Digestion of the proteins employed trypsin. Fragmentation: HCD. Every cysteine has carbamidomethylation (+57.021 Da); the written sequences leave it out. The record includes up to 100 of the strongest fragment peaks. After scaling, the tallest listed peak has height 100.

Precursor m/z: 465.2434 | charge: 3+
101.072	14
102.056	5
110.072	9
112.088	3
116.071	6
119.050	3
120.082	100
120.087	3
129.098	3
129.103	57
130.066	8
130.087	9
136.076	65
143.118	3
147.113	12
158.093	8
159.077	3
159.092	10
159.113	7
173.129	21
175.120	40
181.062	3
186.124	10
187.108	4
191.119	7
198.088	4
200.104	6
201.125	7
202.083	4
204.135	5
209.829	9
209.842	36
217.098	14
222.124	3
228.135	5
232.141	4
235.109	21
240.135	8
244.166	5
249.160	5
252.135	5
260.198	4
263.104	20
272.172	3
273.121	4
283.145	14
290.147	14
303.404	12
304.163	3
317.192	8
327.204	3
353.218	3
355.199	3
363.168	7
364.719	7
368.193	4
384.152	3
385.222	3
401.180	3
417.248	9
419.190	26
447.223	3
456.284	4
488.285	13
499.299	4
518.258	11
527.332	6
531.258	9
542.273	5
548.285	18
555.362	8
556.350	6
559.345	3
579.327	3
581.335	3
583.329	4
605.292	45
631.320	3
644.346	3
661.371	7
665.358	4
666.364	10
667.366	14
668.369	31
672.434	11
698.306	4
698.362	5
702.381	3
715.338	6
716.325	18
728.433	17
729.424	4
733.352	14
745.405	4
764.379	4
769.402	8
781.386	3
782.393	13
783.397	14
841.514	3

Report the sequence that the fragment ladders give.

Precursor at m/z 465.2434 and 3+, hence neutral mass 1392.708 Da.

The y-ion series, read from the C-terminus, with a start of 19.018 (water plus a proton):
y1 175.120: +156.102 = R
y2 290.147: +115.027 = D
y3 419.190: +129.043 = E
y4 518.258: +99.068 = V
y5 605.292: +87.034 = S
y6 733.352: +128.060 = Q
From the final y ion to the full peptide (MH+): 660.36 = a gap of unknown composition

b ions: N-terminus first, starting mass one proton (1.007):
b2 186.124: +185.117 = a gap that could be G + K
b4 385.222: +199.098 = a gap that could be A + Q
b5 548.285: +163.063 = Y
b6 661.371: +113.086 = L/I

From these steps alone: {185.117}{199.098}YLQSVEDR. Leu and Ile weigh the same, so both are written L.

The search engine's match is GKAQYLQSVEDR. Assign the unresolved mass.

185.117 = GK (calculated 185.116)
199.098 = AQ (calculated 199.096)
Total: 1392.700 Da calculated, 1392.708 Da from the precursor.

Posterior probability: 0.98
Peaks accounted for: {"175.120": "y1", "290.147": "y2", "419.190": "y3", "518.258": "y4", "605.292": "y5", "733.352": "y6", "186.124": "b2", "385.222": "b4", "548.285": "b5", "661.371": "b6", "158.093": "y1-NH3", "273.121": "y2-NH3", "401.180": "y3-H2O", "715.338": "y6-H2O", "716.325": "y6-NH3", "240.135": "b3-NH3", "368.193": "b4-NH3", "531.258": "b5-NH3", "644.346": "b6-NH3", "363.168": "int(AQY)", "101.072": "imm(Q)", "102.056": "imm(E)", "112.088": "imm(R-NH3)", "136.076": "imm(Y)"}